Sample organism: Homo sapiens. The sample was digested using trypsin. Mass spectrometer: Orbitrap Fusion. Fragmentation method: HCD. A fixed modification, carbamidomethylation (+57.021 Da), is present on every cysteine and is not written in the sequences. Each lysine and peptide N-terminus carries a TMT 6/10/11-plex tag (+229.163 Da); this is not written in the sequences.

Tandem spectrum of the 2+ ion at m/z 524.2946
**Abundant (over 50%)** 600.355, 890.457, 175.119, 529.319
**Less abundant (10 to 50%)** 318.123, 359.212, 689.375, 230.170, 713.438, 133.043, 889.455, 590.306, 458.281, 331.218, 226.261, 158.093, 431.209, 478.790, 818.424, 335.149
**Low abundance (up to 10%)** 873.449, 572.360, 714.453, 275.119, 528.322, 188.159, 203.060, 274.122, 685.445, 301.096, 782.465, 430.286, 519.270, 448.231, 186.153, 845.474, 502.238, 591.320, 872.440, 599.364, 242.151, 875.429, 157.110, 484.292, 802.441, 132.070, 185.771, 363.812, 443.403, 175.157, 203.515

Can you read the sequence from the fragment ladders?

Neutral precursor mass: 1046.575 Da, from m/z 524.2946 at charge 2+.

y series (read from the C-terminus; start 19.018, water plus a proton):
y1 175.119: +156.101 = R
y2 335.149: +160.030 = C(+57.02)
y3 448.231: +113.082 = L/I
y4 519.270: +71.039 = A
y5 590.306: +71.036 = A
y6 689.375: +99.069 = V
The gap from the last y ion to the whole peptide (MH+) is 358.21, which corresponds to E with the terminal +229.16

Starting from a proton (1.007), the b series reads from the N-terminus:
b1 359.212: +358.205 = E with the terminal +229.16
b2 458.281: +99.069 = V
b3 529.319: +71.038 = A
b4 600.355: +71.036 = A
b5 713.438: +113.083 = L/I
The whole peptide (MH+ - H2O) lies 316.13 above the last b ion, matching a mass that would fit C(+57.02) + R

The spectrum is assigned to EVAALCR, calculated mass 1046.575 Da. These steps cannot tell L from I.

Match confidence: 99%
Identified fragments: imm(C(cam)) (133.043); y1-H2O (157.110); y1-NH3 (158.093); y1 (175.119); whole tag (230.170); VAA internal (242.151); LC internal (274.122); y2-NH3 (318.123); a1 (331.218); y2 (335.149); b1 (359.212); a2 (430.286); y3-NH3 (431.209); y3 (448.231); b2 (458.281); y4-NH3 (502.238); y4 (519.270); b3 (529.319); a4 (572.360); y5 (590.306); b4 (600.355); a5 (685.445); y6 (689.375); b5 (713.438)